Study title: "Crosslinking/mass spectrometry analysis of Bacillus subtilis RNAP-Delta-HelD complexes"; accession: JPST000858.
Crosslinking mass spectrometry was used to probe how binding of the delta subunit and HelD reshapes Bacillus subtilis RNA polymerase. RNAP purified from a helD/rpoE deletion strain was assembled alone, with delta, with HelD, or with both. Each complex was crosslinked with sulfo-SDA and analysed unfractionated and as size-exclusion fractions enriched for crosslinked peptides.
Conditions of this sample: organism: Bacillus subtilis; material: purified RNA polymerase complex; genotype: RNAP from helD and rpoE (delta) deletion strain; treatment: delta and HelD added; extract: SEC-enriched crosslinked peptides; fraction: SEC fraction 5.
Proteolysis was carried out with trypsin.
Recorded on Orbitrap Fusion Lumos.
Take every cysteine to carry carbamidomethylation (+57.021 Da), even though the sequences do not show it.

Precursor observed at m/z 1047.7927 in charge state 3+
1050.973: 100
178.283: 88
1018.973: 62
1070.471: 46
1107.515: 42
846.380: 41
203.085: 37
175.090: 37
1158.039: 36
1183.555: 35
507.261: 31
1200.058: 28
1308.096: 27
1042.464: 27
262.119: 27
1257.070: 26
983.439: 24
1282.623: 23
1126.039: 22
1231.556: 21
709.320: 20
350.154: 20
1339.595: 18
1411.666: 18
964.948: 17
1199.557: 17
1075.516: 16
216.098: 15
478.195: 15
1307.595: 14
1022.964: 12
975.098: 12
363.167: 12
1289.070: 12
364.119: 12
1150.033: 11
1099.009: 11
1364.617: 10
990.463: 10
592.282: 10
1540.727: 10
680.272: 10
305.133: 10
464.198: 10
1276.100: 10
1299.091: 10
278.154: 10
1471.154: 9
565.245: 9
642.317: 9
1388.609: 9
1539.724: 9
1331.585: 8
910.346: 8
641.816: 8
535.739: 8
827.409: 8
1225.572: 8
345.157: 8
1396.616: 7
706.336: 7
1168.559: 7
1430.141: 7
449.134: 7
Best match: AMFNTDM[Oxidation]TIGDEM[Oxidation]LQEVLSHHSDTQMK
Match probability: 0.99
Theoretical neutral mass: 3140.3559 Da; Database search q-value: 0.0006; Observed mass: 3140.356 Da; Order not fixed by the main ion series: A1-M2, G10-D11, E12-L14, S22-D23, T24-Q25, M26-K27
Fragment annotation: y2+ at 278.15, y4+ at 507.26, y6+ at 709.32, y7+ at 846.38, y8+ at 983.44, y9+ at 1070.47, y9++ at 535.74, y10+ at 1183.56, y10++ at 592.28, y11+ at 1282.62, y11++ at 641.82, y12+ at 1411.67, y12++ at 706.34, y13+ at 1539.72, y16++ at 964.95, y18++ at 1050.97, y19++ at 1107.52, y20++ at 1158.04, y21++ at 1231.56, y22++ at 1289.07, y23++ at 1339.60, y24++ at 1396.62, b2+ at 203.09, b3+ at 350.15, b4+ at 464.20, b5+ at 565.25, b6+ at 680.27, y18-CH4SO++ at 1018.97, y18-NH3++ at 1042.46, y19-CH4SO++ at 1075.52, y19-NH3++ at 1099.01, y20-CH4SO++ at 1126.04, y21-CH4SO++ at 1199.56, y22-CH4SO++ at 1257.07, y23-CH4SO++ at 1307.60, y24-CH4SO++ at 1364.62, b8-H2O+ at 910.35, a2+ at 175.09, internal NT at 216.10, internal FN at 262.12, internal FNT-H2O at 345.16, internal FNT at 363.17, internal TDM[Oxidation] at 364.12, internal GDEM[Oxidation] at 449.13, internal FNTD at 478.20, y11++ isotope at 642.32, y21-CH4SO++ isotope at 1200.06, y23-CH4SO++ isotope at 1308.10, y13+ isotope at 1540.73